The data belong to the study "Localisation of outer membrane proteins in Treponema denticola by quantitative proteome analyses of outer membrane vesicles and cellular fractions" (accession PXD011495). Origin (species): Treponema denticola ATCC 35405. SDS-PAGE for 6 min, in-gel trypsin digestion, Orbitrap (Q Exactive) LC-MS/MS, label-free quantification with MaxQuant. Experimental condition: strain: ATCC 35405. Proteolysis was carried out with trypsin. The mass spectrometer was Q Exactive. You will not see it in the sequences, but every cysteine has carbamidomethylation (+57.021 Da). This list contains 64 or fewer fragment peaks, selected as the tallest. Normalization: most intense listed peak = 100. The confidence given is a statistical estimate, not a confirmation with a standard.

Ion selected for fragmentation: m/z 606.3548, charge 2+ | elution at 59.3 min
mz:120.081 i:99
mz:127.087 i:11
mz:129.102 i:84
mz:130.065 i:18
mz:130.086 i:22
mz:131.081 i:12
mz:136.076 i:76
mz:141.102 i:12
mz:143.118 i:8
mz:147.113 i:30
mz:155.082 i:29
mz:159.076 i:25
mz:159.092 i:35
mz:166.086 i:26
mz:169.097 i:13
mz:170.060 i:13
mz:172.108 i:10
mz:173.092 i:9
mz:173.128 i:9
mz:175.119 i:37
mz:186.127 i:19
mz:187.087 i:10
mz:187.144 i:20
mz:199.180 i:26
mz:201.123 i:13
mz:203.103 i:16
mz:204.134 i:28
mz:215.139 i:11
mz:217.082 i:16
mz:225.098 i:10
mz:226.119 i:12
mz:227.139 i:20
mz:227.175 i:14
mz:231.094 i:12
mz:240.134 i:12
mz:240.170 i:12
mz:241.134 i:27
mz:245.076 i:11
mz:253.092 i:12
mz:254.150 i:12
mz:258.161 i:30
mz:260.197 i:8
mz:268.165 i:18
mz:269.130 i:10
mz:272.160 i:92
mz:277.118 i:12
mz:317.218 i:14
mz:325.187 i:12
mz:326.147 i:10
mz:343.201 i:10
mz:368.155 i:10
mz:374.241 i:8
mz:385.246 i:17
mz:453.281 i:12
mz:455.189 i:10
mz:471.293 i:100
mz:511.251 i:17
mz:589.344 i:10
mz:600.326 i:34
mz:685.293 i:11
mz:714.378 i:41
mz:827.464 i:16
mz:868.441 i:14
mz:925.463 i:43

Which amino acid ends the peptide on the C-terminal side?
K (lysine).

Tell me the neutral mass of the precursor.
1210.695 Da, found by subtracting 1.00728 from the m/z and multiplying the difference by 2.

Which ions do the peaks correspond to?
129.102 y1-H2O | 130.086 y1-NH3 | 131.081 a2 | 147.113 y1 | 159.076 b2 | 204.134 y2 | 254.150 b3-H2O | 268.165 int. PGI | 272.160 b3 | 317.218 y3 | 325.187 int. PGIG | 374.241 y4 | 385.246 b4 | 471.293 y5 | 714.378 y8 | 827.464 y9

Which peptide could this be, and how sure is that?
{"SAILIGGEPGIGK": "99%"}

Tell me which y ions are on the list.
y1, y2, y3, y4, y5, y8 and y9.